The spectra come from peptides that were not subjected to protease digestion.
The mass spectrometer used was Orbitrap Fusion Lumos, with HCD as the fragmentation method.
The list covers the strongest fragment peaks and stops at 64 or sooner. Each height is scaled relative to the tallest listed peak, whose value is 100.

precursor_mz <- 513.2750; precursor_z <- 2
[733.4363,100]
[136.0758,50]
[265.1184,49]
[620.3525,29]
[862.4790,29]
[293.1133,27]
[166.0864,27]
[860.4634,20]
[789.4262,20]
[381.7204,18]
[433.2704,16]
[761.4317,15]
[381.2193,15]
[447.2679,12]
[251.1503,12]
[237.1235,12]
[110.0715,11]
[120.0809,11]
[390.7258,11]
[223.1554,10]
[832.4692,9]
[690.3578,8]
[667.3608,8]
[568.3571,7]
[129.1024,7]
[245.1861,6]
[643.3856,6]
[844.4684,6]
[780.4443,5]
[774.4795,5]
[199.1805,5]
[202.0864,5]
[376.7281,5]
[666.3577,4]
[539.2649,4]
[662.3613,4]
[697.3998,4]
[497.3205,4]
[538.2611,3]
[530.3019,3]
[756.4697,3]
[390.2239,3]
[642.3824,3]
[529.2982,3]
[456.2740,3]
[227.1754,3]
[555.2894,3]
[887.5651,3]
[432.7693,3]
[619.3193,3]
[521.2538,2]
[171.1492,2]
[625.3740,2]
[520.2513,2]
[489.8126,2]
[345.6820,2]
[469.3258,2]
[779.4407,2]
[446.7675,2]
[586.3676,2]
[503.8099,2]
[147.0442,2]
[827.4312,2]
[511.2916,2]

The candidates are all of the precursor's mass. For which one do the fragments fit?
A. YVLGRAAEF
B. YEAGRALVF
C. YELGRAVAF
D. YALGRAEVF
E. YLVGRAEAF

Best fit: C
Match counts for b and y ions: 3 for A, 5 for B, 11 for C, 3 for D and 5 for E.

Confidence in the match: firm
Ion assignments: y1 166.0864, y2 237.1235, y6 620.3525, y7 733.4363, y8 862.4790, b2 293.1133, b5 619.3193, b6 690.3578, b6(2+) 345.6820, b7 789.4262, b8 860.4634, y8-H2O 844.4684, a2 265.1184, a6 662.3613, a7 761.4317, a8 832.4692, immonium F 120.0809, immonium Y 136.0758